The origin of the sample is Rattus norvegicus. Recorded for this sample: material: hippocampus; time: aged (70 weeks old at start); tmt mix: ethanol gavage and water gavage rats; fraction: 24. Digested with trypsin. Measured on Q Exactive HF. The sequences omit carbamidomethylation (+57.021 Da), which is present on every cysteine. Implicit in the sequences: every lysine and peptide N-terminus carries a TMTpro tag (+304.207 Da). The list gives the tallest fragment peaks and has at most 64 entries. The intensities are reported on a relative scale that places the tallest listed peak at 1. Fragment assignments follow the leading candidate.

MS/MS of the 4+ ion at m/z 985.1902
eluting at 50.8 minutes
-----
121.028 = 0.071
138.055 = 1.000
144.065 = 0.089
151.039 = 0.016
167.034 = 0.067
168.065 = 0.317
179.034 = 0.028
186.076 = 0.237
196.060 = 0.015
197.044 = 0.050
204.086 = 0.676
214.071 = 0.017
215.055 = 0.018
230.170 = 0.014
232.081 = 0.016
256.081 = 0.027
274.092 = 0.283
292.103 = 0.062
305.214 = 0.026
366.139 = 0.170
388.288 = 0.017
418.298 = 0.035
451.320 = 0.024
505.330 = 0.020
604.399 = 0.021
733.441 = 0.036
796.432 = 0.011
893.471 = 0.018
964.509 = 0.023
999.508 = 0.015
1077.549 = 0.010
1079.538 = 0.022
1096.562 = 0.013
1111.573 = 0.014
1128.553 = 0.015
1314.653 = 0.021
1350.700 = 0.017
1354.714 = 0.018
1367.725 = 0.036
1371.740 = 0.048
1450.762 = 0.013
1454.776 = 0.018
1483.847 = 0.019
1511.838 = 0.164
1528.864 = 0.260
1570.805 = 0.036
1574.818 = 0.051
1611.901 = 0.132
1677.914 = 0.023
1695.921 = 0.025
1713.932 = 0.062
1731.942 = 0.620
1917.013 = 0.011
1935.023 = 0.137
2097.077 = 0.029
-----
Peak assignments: 451.320 = y1+ | 796.432 = y4+ | 1111.573 = y7+ | 418.298 = b1+ | 505.330 = b2+ | 604.399 = b3+ | 733.441 = b4+ | 893.471 = b5+ | 964.509 = b6+ | 138.055 = HexNAc fragment | 144.065 = HexNAc fragment | 168.065 = HexNAc-2H2O | 186.076 = HexNAc-H2O | 204.086 = HexNAc | 274.092 = NeuAc-H2O | 292.103 = NeuAc | 366.139 = HexHexNAc | 1528.864 = Y0+ | 1731.942 = Y1+ | 1935.023 = Y2+ | 2097.077 = Y3+ | 305.214 = cleaved tag
Candidates, best first:
1. LSVECAN[+2407.8518]K at M+1 (prob. 0.90)
PTMs: an N-glycan of composition HexNAc5Hex5NeuAc2 on N7; Elemental formula: C145[13C]14H264N20[15N]4O86S; Explained intensity: 78%; Cleavages seen: 7 of 7; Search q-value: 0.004; From protein: Synaptophysin (Syp, P07825); Location: 47-54; Taxon: Rattus norvegicus; Precursor neutral mass: 3936.732 Da (M+1 peak)